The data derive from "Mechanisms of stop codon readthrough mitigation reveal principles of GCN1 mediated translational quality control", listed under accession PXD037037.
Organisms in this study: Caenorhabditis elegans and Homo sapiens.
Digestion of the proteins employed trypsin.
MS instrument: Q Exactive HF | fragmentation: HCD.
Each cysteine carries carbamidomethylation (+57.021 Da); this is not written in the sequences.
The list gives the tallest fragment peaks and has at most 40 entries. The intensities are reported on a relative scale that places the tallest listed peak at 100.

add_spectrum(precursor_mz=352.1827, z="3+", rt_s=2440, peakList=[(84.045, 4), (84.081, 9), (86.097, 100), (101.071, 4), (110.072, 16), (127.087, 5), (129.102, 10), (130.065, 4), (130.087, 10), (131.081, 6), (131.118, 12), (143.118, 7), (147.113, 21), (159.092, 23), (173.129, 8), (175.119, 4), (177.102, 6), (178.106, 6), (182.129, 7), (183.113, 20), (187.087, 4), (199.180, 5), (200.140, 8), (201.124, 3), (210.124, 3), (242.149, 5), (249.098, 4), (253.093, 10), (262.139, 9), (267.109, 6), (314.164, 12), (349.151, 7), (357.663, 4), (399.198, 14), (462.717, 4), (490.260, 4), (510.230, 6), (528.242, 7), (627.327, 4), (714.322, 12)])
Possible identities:
1. LQVWEHDK, 0.99
Chemical formula: C48H71N13O14 | Mass error: +1.8 ppm | Explained intensity: 69% | Protein match: TransThyretin-Related family domain (CELE_F17E9.4, O61522) | Protein positions: 49-56 | Observed mass: 1053.526 Da | Residues the ladder does not order: L1-Q2
Peak labels: 86.097 -> imm L/I | 159.092 -> imm W | 147.113 -> y1+ | 110.072 -> imm H | 399.198 -> y3+ | 714.322 -> y5+ | 129.102 -> y1-H2O+ | 253.093 -> int(HD) | 130.087 -> y1-NH3+ | 262.139 -> y2+ | 84.081 -> imm K-NH3 | 349.151 -> y5-NH3++ | 528.242 -> y4+ | 267.109 -> int(EH) | 510.230 -> y4-H2O+ | 242.149 -> b2+ | 462.717 -> y7-NH3++ | 84.045 -> imm E-H2O | 249.098 -> int(EH-H2O) | 357.663 -> y5++ | 101.071 -> imm Q